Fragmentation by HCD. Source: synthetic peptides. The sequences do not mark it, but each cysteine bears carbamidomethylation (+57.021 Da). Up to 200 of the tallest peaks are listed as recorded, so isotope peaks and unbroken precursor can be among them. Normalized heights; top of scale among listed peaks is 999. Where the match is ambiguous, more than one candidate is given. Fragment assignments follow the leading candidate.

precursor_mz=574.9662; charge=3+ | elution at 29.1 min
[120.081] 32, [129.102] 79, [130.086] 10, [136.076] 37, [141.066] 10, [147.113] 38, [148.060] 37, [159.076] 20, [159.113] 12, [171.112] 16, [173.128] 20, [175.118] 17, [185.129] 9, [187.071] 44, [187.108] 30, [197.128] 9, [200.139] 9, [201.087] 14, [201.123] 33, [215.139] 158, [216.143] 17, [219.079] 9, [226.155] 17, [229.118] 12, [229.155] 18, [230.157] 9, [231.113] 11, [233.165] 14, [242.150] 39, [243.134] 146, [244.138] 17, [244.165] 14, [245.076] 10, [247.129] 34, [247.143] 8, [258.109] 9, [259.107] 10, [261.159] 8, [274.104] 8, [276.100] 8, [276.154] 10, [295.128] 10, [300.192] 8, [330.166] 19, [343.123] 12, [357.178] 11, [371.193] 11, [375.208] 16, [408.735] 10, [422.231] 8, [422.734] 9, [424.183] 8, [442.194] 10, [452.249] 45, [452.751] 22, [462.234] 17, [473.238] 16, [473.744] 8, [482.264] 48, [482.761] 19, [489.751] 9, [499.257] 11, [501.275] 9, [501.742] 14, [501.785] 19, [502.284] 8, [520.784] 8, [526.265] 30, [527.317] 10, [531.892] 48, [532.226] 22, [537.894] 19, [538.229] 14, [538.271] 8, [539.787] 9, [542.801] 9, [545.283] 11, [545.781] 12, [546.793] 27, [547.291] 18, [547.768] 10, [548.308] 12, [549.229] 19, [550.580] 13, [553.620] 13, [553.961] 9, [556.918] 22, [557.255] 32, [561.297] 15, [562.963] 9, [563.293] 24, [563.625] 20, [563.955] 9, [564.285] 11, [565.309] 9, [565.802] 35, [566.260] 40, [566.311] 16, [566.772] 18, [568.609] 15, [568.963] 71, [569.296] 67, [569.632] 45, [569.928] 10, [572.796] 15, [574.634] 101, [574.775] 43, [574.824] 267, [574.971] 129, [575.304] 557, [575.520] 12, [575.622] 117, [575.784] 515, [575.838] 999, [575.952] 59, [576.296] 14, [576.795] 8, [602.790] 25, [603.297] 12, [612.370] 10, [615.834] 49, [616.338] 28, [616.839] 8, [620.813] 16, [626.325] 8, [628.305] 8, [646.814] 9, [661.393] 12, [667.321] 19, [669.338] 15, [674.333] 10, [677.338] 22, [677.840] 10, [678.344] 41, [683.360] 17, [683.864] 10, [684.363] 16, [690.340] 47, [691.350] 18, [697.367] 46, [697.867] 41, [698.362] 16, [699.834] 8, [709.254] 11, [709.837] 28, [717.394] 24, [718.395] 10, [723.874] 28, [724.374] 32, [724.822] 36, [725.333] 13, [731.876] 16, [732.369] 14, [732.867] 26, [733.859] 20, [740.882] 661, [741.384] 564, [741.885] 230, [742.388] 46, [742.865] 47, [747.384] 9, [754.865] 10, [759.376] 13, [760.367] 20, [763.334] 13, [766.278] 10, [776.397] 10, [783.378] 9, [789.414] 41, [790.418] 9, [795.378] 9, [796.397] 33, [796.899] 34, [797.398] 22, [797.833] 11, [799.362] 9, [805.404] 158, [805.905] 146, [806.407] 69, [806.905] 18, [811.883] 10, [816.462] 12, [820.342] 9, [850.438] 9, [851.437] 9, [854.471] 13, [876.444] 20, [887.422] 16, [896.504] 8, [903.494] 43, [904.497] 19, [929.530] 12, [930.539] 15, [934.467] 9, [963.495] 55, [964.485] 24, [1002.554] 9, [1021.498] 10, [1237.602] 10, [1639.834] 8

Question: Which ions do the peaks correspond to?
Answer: 740.882 y12^2; 741.384 y12^2 iso1; 741.885 y12^2 iso2; 805.404 y13^2; 215.139 a2; 243.134 b2; 805.905 y13^2 iso1; 129.102 y1-H2O; 568.963 prec-H2O^3; 806.407 y13^2 iso2; 569.296 prec-H2O^3 iso1; 615.834 y10^2; 697.367 y11^2; 742.388 y12^2 iso3; 569.632 prec-H2O^3 iso2; 697.867 y11^2 iso1; 242.150 internal IQ; 147.113 y1; 136.076 imm. Y; 796.899 y13-H2O^2 iso1; 796.397 y13-H2O^2; 616.338 y10^2 iso1; 797.398 y13-H2O^2 iso2; 330.166 b3; 806.905 y13^2 iso3; 244.138 b2 iso1; 216.143 a2 iso1; 226.155 y2-H2O; 731.876 y12-H2O^2; 698.362 y11^2 iso2; 244.165 y2; 759.376 y6; 130.086 y1-NH3; 565.309 y9^2; 616.839 y10^2 iso2

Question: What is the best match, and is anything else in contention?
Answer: LESYTRITNIQCPK [0.99]

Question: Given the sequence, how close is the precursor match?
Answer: The m/z should be 574.9663 in theory, so the error is -0.2 ppm.

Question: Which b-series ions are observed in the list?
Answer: b2 and b3.